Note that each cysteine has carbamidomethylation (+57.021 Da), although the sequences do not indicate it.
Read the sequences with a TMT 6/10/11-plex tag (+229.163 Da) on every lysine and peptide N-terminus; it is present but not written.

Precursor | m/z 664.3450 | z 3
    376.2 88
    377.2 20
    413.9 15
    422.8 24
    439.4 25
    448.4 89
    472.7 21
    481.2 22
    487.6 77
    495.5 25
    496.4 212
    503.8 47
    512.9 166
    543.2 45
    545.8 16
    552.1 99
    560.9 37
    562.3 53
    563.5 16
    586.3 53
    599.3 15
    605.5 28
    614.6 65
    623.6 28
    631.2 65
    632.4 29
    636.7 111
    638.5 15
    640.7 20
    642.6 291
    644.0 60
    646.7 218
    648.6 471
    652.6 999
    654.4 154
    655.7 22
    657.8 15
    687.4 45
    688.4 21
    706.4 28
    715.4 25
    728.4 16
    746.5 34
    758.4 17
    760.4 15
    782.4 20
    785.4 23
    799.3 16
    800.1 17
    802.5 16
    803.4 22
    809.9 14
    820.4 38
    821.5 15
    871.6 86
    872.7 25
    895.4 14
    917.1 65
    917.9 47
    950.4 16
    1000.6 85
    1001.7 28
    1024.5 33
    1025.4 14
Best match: SVVGDALEFGNSWK plus an aluminium ion in place of three protons (+23.958 Da), site not determined - 0.90
From protein: Mucin-5B (MUC5B, Q9HC84)
Organism: Homo sapiens
Observed mass: 1990.013 Da
Explained peaks: 376.2 y1; 562.3 y2; 820.4 y5; 560.9 y7^2+; 652.6 y9^2+; 687.4 b5; 871.6 b7; 1024.5 b8; 512.9 b8^2+; 586.3 b9^2+; 715.4 b12^2+; 803.4 y5-NH3; 377.2 y1 M+1; 563.5 y2 M+1; 688.4 b5 M+1; 821.5 y5 M+1; 872.7 b7 M+1; 1025.4 b8 M+1

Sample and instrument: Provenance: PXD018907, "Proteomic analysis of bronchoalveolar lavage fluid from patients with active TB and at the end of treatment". Taxon: Homo sapiens. Experimental condition: material: bronchoalveolar lavage fluid supernatant; mixed groups: active TB pretreatment and end of treatment in one TMT set; extract: albumin and IgG depleted, C18 StageTip fractionated peptides; fraction: fraction 7. Proteins were cut into peptides with trypsin. Instrument: Orbitrap Fusion Lumos, CID. Fragment m/z values are accurate only to about 0.5.